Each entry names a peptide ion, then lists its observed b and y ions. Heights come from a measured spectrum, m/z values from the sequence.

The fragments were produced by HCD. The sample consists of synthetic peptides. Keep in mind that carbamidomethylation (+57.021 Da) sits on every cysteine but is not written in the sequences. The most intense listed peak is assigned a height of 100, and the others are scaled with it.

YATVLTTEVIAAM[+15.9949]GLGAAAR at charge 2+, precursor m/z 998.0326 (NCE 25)
[
{175.119, 9} y1
{246.156, 8} y2
{317.193, 16} y3
{336.155, 7} b3
{435.224, 10} b4
{445.252, 35} y5
{548.308, 15} b5
{615.357, 21} y7
{762.393, 20} y8
{833.430, 66} y9
{879.446, 15} b8
{904.467, 100} y10
{978.514, 18} b9
{1017.551, 88} y11
{1091.598, 18} b10
{1116.619, 60} y12
{1162.635, 7} b11
{1245.662, 43} y13
{1346.710, 44} y14
{1447.757, 67} y15
{1560.841, 29} y16
]

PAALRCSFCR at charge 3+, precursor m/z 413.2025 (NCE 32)
[
{169.097, 5} b2
{175.119, 12} y1
{240.134, 2} b3
{335.150, 2} y2
{443.195, 2} y6 2+
{452.229, 1} b8 2+
{482.218, 2} y3
{499.737, 5} y7 2+
{535.255, 36} y8 2+
{569.250, 5} y4
{570.774, 100} y9 2+
{729.281, 11} y5
]

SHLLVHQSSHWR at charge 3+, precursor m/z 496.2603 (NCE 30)
[
{175.119, 12} y1
{225.098, 90} b2
{249.632, 2} y3 2+
{293.148, 2} y4 2+
{338.182, 31} b3
{344.200, 9} b6 2+
{361.198, 8} y2
{400.694, 9} y6 2+
{408.230, 11} b7 2+
{451.266, 15} b4
{469.223, 61} y7 2+
{498.257, 12} y3
{518.757, 24} y8 2+
{550.335, 24} b5
{575.299, 40} y9 2+
{585.289, 15} y4
{631.841, 100} y10 2+
{672.321, 60} y5
{687.394, 10} b6
{800.380, 48} y6
{937.439, 17} y7
{1036.507, 8} y8
]

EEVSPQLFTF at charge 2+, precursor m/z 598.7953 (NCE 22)
[
{166.086, 51} y1
{259.092, 12} b2
{267.134, 100} y2
{358.161, 7} b3
{414.202, 21} y3
{445.193, 9} b4
{527.286, 4} y4
{670.304, 13} b6
{752.398, 26} y6
{783.388, 49} b7
{839.430, 12} y7
{930.457, 53} b8
{1031.504, 25} b9
]

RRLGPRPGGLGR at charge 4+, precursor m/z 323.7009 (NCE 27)
[
{157.108, 26} b2 2+
{175.119, 34} y1
{232.140, 90} y2
{242.161, 34} b4 2+
{246.161, 40} b6 3+
{278.664, 43} y6 2+
{313.210, 13} b2
{345.224, 29} y3
{368.738, 10} b6 2+
{373.228, 23} b11 3+
{379.232, 100} y11 3+
{402.246, 47} y4
{405.241, 62} y8 2+
{433.751, 66} y9 2+
{459.267, 59} y5
{490.293, 37} y10 2+
{556.320, 52} y6
]

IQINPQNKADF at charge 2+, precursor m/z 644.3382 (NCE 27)
[
{166.086, 11} y1
{242.150, 100} b2
{281.113, 10} y2
{355.234, 18} b3
{410.203, 9} y7 2+
{467.225, 1} y8 2+
{469.277, 14} b4
{480.245, 6} y4
{504.285, 3} b9 2+
{523.767, 2} y9 2+
{561.799, 14} b10 2+
{587.796, 3} y10 2+
{594.288, 9} y5
{694.388, 1} b6
{722.347, 3} y6
{808.431, 1} b7
{819.400, 80} y7
{933.442, 42} y8
{936.526, 1} b8
{1007.563, 10} b9
{1046.526, 60} y9
{1122.590, 7} b10
{1174.585, 2} y10
]

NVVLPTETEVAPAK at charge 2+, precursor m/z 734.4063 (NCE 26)
[
{147.113, 1} y1
{214.119, 2} b2
{313.187, 4} b3
{315.203, 4} y3
{386.240, 3} y4
{426.271, 1} b4
{485.308, 1} y5
{521.774, 29} y10 2+
{578.316, 18} y11 2+
{614.351, 1} y6
{627.851, 1} y12 2+
{715.398, 2} y7
{844.441, 2} y8
{945.489, 3} y9
{1042.542, 100} y10
{1155.626, 16} y11
{1254.694, 6} y12
]

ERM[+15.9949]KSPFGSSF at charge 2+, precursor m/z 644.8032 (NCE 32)
[
{166.086, 70} y1
{253.118, 100} y2
{286.151, 17} b2
{324.660, 4} b5 2+
{340.150, 9} y3
{373.187, 10} b6 2+
{397.172, 8} y4
{433.186, 5} b3
{446.721, 20} b7 2+
{475.232, 19} b8 2+
{502.231, 5} y9 2+
{518.748, 41} b9 2+
{544.240, 40} y5
{561.281, 32} b4
{562.264, 52} b10 2+
{580.282, 21} y10 2+
{641.293, 72} y6
{648.313, 62} b5
{728.325, 19} y7
{745.366, 3} b6
{856.420, 4} y8
{892.435, 36} b7
{949.456, 30} b8
{1003.455, 4} y9
{1036.488, 13} b9
]

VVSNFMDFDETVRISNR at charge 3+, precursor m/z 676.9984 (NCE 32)
[
{175.119, 6} y1
{199.144, 23} b2
{286.176, 4} b3
{289.162, 1} y2
{372.727, 1} y6 2+
{376.194, 2} y3
{400.219, 1} b4
{423.251, 4} y7 2+
{487.773, 20} y8 2+
{489.278, 3} y4
{545.286, 3} y9 2+
{547.287, 2} b5
{618.820, 30} y10 2+
{676.334, 27} y11 2+
{678.328, 1} b6
{741.854, 35} y12 2+
{815.388, 22} y13 2+
{827.401, 1} b14 2+
{872.410, 15} y14 2+
{915.926, 100} y15 2+
{965.460, 8} y16 2+
{974.538, 1} y8
]

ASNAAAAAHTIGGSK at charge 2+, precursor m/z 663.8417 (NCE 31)
[
{147.113, 7} y1
{159.076, 6} b2
{234.145, 4} y2
{273.119, 39} b3
{291.166, 4} y3
{344.156, 42} b4
{348.188, 24} y4
{350.193, 1} y7 2+
{385.711, 1} y8 2+
{415.194, 23} b5
{421.230, 3} y9 2+
{456.749, 12} y10 2+
{461.272, 15} y5
{486.231, 11} b6
{492.267, 16} y11 2+
{527.786, 12} y12 2+
{557.268, 6} b7
{562.320, 22} y6
{584.807, 24} y13 2+
{628.323, 17} y14 2+
{699.378, 36} y7
{765.364, 5} b9
{770.416, 46} y8
{841.453, 68} y9
{866.411, 6} b10
{912.490, 100} y10
{979.496, 3} b11
{983.527, 81} y11
{1054.564, 21} y12
{1168.607, 5} y13
{1180.571, 1} b14
]